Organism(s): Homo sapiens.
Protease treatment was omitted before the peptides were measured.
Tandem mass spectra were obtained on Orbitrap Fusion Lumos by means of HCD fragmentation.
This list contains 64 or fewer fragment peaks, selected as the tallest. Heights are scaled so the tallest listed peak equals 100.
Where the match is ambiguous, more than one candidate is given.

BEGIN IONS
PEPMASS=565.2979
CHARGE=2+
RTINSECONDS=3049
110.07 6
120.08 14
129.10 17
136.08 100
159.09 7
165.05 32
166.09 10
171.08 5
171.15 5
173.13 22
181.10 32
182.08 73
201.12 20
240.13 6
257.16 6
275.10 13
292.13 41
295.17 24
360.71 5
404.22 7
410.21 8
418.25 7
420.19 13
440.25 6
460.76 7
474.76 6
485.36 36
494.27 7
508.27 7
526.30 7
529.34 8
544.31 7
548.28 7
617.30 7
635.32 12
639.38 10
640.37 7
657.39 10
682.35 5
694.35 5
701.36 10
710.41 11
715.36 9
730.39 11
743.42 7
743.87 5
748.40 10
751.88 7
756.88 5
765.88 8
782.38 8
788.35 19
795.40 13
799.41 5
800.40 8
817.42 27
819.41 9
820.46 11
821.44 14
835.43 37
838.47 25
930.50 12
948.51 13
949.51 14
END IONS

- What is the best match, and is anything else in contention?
  YQQKSISLY
Conf.: 99%

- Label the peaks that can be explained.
  136.08 (immonium Y), 173.13 (internal-SI-CO), 182.08 (y1), 201.12 (internal-SI), 257.16 (internal-QK), 275.10 (b2-NH3), 292.13 (b2), 295.17 (y2), 420.19 (b3), 474.76 (b8²⁺), 548.28 (b4), 617.30 (b5-H2O), 635.32 (b5), 710.41 (y6), 730.39 (b6-H2O), 748.40 (b6), 817.42 (b7-H2O), 820.46 (y7-H2O), 821.44 (y7-NH3), 835.43 (b7), 838.47 (y7), 930.50 (b8-H2O), 948.51 (b8), 949.51 (y8-NH3)